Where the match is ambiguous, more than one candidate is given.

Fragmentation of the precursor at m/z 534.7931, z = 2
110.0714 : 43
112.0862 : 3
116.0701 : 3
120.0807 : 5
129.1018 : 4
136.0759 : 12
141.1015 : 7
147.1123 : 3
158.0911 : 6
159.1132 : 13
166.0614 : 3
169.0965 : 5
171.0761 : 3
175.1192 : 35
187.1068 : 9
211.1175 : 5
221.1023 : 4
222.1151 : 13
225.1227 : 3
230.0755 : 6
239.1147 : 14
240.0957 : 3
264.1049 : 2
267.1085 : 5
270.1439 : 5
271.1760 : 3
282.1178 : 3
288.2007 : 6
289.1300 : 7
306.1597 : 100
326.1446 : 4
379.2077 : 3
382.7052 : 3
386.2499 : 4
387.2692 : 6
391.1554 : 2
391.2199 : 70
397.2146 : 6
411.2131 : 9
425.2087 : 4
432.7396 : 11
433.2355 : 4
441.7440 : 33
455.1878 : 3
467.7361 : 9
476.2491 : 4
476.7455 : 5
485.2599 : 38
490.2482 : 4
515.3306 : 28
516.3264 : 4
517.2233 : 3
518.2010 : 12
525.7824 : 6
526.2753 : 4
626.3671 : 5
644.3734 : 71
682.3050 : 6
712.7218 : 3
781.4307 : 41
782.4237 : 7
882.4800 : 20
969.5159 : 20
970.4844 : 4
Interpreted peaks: y5 644.3734, y6 2+ 391.2199, imm. H 110.0714, y6 781.4307, y8 2+ 485.2599, y1 175.1192, y7 2+ 441.7440, y4 515.3306, y7 882.4800, y8 969.5159, int. TH 239.1147, a2 159.1132, y7-H2O 2+ 432.7396, b2 187.1068, y1-NH3 158.0911, y2 288.2007, y3 387.2692, y8-NH3 2+ 476.7455, int. HE 267.1085, b3-H2O 270.1439, b2-H2O 169.0965, int. TH-CO 211.1175, y5-H2O 626.3671, int. STH 326.1446, y8-H2O 2+ 476.2491, y7-NH3 2+ 433.2355, int. TH-H2O 221.1023, precursor-NH3 2+ 526.2753, imm. R-NH3 112.0862, y6-NH3 2+ 382.7052, y2-NH3 271.1760, int. STHE 455.1878
Proposed sequence: VSTHEQVLR
Certainty: very high
Not ruled out: -
Mods: none
Mass error: -0.7 ppm
Share of listed intensity explained: 67%
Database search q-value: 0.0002
Protein match: Keratin, type I cytoskeletal 14 (KRT14, P02533)
Residues the ladder does not order: none

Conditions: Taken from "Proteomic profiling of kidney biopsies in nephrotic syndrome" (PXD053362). The origin of the sample is Homo sapiens. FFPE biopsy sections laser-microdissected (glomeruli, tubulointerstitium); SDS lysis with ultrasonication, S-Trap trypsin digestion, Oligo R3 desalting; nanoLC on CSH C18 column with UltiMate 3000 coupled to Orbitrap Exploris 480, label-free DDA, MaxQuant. Proteolytic enzyme: trypsin. Mass spectrometer: Orbitrap Exploris 480. Fragmentation method: HCD.